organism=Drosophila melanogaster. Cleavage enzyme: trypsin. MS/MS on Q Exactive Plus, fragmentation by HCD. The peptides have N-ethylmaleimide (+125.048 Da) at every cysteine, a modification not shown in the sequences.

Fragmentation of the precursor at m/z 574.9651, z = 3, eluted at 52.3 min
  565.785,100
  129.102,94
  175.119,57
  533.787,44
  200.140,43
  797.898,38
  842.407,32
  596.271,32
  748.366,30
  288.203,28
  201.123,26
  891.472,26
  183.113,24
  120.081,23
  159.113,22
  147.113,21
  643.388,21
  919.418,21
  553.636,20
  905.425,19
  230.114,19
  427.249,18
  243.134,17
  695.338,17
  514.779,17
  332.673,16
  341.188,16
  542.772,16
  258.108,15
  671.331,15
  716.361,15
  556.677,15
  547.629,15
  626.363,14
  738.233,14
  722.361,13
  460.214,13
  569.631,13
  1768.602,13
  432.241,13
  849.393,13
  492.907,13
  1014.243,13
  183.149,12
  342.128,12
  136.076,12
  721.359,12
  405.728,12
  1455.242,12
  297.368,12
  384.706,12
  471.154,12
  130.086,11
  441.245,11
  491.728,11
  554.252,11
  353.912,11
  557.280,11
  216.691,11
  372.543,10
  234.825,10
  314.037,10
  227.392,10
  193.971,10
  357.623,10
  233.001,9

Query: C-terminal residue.
It is lysine (K).

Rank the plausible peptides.
KVTQSHSLFVSQM[Oxidation]SK
Estimated confidence: confident

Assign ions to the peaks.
{"y1+": 147.11, "y5+": 596.27, "y6+": 695.34, "y7+": 842.41, "y13++": 748.37, "y14++": 797.90, "b6++": 341.19, "b7++": 384.71, "b8++": 441.25, "b9++": 514.78, "y1-H2O+": 129.10, "y1-NH3+": 130.09, "y13-CH4SO++": 716.36, "b6-NH3++": 332.67, "b8-H2O++": 432.24, "precursor-CH4SO+++": 553.64, "immonium F": 120.08}

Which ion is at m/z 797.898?
The signal at m/z 797.898 is annotated y14++: the last 14 residues (VTQSHSLFVSQMSK), charge 2+.

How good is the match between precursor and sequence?
We calculate m/z 574.9663, so the error is -2.1 ppm.